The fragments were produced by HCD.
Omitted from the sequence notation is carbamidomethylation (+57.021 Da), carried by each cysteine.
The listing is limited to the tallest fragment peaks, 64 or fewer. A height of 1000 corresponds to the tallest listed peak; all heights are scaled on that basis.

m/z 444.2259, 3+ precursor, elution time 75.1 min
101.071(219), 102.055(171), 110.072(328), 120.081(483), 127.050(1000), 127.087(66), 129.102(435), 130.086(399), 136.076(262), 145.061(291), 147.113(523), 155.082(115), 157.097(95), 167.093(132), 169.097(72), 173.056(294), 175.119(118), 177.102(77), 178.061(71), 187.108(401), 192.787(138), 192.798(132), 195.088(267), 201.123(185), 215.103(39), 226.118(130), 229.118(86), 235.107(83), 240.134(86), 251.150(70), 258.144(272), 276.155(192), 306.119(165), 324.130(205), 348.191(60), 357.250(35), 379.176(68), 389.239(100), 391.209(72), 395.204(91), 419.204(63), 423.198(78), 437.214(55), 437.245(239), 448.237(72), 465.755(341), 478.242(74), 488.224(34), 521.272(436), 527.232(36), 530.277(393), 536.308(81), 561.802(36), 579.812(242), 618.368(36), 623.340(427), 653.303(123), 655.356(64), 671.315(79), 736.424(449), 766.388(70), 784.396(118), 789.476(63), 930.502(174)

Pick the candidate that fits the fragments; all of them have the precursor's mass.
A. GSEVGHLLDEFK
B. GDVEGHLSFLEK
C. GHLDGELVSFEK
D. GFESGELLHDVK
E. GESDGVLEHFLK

Chosen: B (GDVEGHLSFLEK). Series b and y, matched ions: 2 for A, 12 for B, 4 for C, 1 for D and 1 for E.

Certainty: high
Fragment annotation: 102.06 -> imm(E); 110.07 -> imm(H); 120.08 -> imm(F); 129.10 -> y1-H2O; 130.09 -> y1-NH3; 145.06 -> a2; 147.11 -> y1; 167.09 -> internal GH-CO; 173.06 -> b2; 187.11 -> internal DV-CO; 195.09 -> internal GH; 201.12 -> internal LS; 215.10 -> internal DV; 229.12 -> internal VE; 235.11 -> internal SF; 251.15 -> internal HL; 258.14 -> y2-H2O; 276.16 -> y2; 306.12 -> internal EGH-H2O; 324.13 -> internal EGH; 348.19 -> internal LSF; 389.24 -> y3; 395.20 -> internal GHLS; 423.20 -> internal VEGH; 437.21 -> internal EGHL; 437.25 -> y7²⁺; 465.76 -> y8²⁺; 521.27 -> y9-H2O²⁺; 530.28 -> y9²⁺; 536.31 -> y4; 579.81 -> y10²⁺; 623.34 -> y5; 736.42 -> y6; 930.50 -> y8